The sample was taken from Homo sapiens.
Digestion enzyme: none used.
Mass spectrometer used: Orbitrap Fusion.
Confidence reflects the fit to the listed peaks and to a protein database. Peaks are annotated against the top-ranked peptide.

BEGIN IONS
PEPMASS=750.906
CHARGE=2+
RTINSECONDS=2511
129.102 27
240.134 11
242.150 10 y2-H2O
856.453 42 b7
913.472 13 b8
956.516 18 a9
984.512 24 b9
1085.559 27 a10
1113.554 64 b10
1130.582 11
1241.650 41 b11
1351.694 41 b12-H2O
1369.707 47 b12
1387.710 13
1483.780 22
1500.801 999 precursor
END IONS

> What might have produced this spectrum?
1. RLLETQDGAEKQL (confidence 99%)

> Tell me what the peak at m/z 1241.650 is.
For m/z 1241.650, the assignment is b11: the first 11 residues (RLLETQDGAEK), charge 1+.

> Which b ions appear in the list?
b7, b8, b9, b10, b11 and b12.